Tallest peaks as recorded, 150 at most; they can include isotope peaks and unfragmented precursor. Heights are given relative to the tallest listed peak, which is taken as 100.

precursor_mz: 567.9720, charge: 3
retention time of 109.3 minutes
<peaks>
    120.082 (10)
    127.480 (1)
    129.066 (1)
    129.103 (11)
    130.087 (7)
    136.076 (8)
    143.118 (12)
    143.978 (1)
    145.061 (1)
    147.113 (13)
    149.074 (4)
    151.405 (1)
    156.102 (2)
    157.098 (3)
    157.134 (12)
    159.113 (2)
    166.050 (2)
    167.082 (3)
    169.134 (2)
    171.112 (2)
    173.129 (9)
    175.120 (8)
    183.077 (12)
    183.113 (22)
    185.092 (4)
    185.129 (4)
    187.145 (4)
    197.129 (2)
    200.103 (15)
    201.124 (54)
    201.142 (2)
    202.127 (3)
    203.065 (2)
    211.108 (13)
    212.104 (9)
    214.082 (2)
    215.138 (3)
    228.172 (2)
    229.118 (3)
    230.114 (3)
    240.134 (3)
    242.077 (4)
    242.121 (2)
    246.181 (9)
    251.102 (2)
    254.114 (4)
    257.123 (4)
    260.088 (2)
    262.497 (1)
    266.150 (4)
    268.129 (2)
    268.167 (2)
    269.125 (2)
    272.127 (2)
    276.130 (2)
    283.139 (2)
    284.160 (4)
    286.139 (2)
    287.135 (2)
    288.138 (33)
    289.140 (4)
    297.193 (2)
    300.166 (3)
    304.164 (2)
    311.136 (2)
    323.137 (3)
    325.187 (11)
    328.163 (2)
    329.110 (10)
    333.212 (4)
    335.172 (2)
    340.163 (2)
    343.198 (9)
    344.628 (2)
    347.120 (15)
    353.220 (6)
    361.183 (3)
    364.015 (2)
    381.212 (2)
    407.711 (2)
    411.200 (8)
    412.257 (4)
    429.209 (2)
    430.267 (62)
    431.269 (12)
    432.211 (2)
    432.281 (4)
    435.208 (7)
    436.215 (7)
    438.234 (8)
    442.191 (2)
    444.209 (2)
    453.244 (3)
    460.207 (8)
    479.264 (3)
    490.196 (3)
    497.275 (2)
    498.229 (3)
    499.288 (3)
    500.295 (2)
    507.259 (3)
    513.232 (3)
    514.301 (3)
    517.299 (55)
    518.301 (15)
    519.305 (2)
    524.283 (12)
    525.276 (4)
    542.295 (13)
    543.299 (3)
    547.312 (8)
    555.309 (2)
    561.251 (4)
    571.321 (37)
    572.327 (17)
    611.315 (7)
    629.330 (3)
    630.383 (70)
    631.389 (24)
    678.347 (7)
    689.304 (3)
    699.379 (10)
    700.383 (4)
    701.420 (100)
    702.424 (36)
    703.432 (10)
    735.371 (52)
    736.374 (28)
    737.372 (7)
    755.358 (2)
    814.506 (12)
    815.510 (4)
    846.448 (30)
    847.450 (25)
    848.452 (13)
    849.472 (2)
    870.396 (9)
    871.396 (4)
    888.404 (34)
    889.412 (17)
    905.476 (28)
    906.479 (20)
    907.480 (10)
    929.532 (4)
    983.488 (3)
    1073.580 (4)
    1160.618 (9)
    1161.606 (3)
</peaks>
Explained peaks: y1+ +K 147.11 | y2+ +V 246.18 | y3+ +S 333.21 | y4+ +P 430.27 | y5+ +S 517.30 | y6+ +I 630.38 | y7+ +A 701.42 | y8+ +I 814.51 | y9+ +D 929.53 | y11+ +GS 1073.58 | y12+ +S 1160.62 | b2+ +AQ 200.10 | b3+ +G 257.12 | b4+ +A 328.16 | b5+ +T 429.21 | b6+ +I 542.30 | b7+ +S 629.33 | b10+ +GSD 888.40 | y1-H2O+ 129.10 | y1-NH3+ 130.09 | y2-H2O+ 228.17 | y4-H2O+ 412.26 | y5-H2O+ 499.29 | b2-NH3+ 183.08 | b4-NH3+ 311.14 | b5-H2O+ 411.20 | b6-H2O+ 524.28 | b7-H2O+ 611.32 | b10-H2O+ 870.40 | b11-H2O+ 983.49 | a4+ 300.17 | a6+ 514.30 | int. GA 129.07 | int. SG 145.06 | int. SP-CO 157.10 | int. IA-CO 157.13 | int. SP-H2O 167.08 | int. IS-CO 173.13 | int. IS-H2O 183.11 | int. SP 185.09 | int. IA 185.13 | int. TI-CO 187.15 | int. TI-H2O 197.13 | int. IS 201.12 | int. SD 203.07 | int. GAT-H2O 212.10 | int. TI 215.14 | int. DI 229.12 | int. GAT 230.11 | int. GSD-H2O 242.08 | int. SPS-H2O 254.11 | int. GSD 260.09 | int. PSV-H2O 266.15 | int. SPS 272.13 | int. PSV 284.16 | int. GATI 343.20 | int. SGSD 347.12 | int. IS M+1 202.13 | y4+ M+1 431.27 | y5+ M+1 518.30 | y5+ M+2 519.31 | b6+ M+1 543.30 | y6+ M+1 631.39 | y7+ M+1 702.42 | y7+ M+2 703.43 | y8+ M+1 815.51 | b10-H2O+ M+1 871.40 | b10+ M+1 889.41
Likeliest peptide: AQGATISGSDIAISPSVK (confidence 99%)
Formula: C72H124N20O27; Calculated mass: 1700.8945 Da; Precursor mass error: -0.2 ppm; Share of listed intensity explained: 59%; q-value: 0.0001; Order not fixed by the main ion series: A1-Q2, G8-S9

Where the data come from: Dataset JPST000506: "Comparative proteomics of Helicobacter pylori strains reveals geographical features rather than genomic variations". Experimental condition: organism: Helicobacter pylori. The proteins underwent trypsin digestion.